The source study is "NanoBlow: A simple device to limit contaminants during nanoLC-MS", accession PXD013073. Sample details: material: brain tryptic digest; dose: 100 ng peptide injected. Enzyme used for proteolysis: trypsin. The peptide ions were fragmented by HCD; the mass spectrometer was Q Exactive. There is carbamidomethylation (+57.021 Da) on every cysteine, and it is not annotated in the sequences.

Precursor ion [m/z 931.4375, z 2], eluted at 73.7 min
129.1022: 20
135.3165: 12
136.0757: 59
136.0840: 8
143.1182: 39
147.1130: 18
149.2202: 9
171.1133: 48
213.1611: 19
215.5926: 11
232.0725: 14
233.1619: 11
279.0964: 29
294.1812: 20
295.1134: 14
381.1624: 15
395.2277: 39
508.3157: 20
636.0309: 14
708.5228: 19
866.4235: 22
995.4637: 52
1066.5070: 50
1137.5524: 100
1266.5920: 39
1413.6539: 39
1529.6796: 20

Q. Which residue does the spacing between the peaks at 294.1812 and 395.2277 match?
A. The spacing comes out at 101.0465. That corresponds to threonine (T), residue mass 101.0477.

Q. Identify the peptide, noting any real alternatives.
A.
- AVYDFEAAEDNELTFK: 0.99

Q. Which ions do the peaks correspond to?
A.
m/z 147.1130: y1
m/z 294.1812: y2
m/z 395.2277: y3
m/z 508.3157: y4
m/z 866.4235: y7
m/z 995.4637: y8
m/z 1066.5070: y9
m/z 1137.5524: y10
m/z 1266.5920: y11
m/z 1413.6539: y12
m/z 171.1133: b2
m/z 129.1022: y1-H2O
m/z 143.1182: a2
m/z 279.0964: int YD
m/z 136.0757: immonium Y